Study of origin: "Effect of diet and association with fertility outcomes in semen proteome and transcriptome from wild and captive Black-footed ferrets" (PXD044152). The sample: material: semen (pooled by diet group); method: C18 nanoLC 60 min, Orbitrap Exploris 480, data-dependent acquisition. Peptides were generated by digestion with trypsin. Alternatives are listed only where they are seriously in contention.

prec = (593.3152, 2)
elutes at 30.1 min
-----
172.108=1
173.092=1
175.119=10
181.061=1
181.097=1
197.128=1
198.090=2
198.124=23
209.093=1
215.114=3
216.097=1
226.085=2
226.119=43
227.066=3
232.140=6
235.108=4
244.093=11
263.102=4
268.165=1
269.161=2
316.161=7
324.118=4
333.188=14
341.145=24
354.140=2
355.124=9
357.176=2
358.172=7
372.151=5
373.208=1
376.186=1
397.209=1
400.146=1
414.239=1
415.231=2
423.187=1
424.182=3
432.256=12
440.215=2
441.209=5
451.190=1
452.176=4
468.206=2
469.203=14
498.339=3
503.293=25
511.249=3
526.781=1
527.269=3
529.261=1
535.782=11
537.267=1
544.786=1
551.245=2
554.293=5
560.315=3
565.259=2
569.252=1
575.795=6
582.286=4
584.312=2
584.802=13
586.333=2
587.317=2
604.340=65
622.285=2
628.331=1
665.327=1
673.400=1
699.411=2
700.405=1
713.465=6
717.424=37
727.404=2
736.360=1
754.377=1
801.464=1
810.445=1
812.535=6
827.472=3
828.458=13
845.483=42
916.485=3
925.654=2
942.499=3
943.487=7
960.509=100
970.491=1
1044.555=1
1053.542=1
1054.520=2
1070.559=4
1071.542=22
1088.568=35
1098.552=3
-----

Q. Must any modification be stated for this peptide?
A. No, there is none to report.

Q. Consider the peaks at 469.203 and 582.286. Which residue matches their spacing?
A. The gap equals 113.083 and corresponds to leucine or isoleucine (L/I), which has a residue mass of 113.084.

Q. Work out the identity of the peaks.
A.
175.119: y1
232.140: y2
333.188: y3
432.256: y4
503.293: y5
604.340: y6
717.424: y7
845.483: y8
960.509: y9
1088.568: y10
544.786: y10^2
226.119: b2
341.145: b3
469.203: b4
582.286: b5
754.377: b7
215.114: y2-NH3
316.161: y3-NH3
415.231: y4-NH3
586.333: y6-H2O
587.317: y6-NH3
699.411: y7-H2O
700.405: y7-NH3
827.472: y8-H2O
828.458: y8-NH3
942.499: y9-H2O
943.487: y9-NH3
1070.559: y10-H2O
1071.542: y10-NH3
535.782: y10-H2O^2
209.093: b2-NH3
324.118: b3-NH3
451.190: b4-H2O
452.176: b4-NH3
565.259: b5-NH3
665.327: b6-H2O
736.360: b7-H2O
198.124: a2
441.209: a4
554.293: a5
584.312: p-H2O^2
584.802: p-NH3^2
173.092: int TA
216.097: int QD-CO
244.093: int QD
357.176: int DQL
372.151: int QDQ
373.208: int TAVT

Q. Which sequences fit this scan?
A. PQDQLTAVTGR
Confidence: 99%
Close rivals: none in contention

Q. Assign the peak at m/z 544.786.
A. The ion observed at m/z 544.786 is y10^2. It represents the last 10 residues (QDQLTAVTGR), charge 2+.

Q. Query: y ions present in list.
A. y1, y2, y3, y4, y5, y6, y7, y8, y9 and y10.